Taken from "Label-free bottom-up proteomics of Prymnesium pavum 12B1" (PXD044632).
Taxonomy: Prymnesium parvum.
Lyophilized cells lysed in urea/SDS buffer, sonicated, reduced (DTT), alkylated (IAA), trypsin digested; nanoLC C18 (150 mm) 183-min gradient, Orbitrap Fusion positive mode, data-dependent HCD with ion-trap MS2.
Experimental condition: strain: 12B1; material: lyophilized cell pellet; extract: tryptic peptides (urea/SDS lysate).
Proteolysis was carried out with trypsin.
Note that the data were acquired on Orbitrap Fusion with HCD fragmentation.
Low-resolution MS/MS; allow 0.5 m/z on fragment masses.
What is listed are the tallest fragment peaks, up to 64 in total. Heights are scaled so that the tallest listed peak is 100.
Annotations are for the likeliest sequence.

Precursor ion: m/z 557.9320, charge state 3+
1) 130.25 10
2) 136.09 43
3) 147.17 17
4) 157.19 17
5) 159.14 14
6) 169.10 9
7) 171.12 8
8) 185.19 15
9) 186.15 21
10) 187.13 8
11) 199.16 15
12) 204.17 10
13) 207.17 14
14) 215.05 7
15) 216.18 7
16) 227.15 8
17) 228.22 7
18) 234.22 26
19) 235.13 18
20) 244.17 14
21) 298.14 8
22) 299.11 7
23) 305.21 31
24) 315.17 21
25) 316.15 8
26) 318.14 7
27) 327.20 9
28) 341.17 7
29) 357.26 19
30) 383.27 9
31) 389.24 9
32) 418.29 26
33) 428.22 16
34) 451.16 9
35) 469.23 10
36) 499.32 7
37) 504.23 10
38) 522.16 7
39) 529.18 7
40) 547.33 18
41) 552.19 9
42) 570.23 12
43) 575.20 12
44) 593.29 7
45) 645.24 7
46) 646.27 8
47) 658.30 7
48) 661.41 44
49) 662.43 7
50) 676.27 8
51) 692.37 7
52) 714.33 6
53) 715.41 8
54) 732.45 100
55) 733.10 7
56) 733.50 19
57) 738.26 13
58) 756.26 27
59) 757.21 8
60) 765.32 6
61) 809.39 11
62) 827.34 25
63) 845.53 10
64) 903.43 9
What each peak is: 147.17 y1, 234.22 y2, 305.21 y3, 418.29 y4, 547.33 y5, 661.41 y6, 732.45 y7, 845.53 y8, 469.23 b4, 570.23 b5, 756.26 b7, 827.34 b8, 714.33 y7-H2O, 715.41 y7-NH3, 593.29 y12-H2O²⁺, 451.16 b4-H2O, 738.26 b7-H2O, 207.17 a2, 136.09 Imm-Y, 662.43 y6 isotope, 757.21 b7 isotope
First choice: YASM[Oxidation]TADAIANELASK, 99%
Modified residues: oxidation on M4
Molecular formula: C70H114N18O27S
Calculated mass: 1670.7822 Da
Mass error: -4.8 ppm
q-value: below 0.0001
Protein: methionine adenosyltransferase (AB1Y20_005107, A0AB34J5M7)
Location: 448-463
Measured neutral mass: 1670.774 Da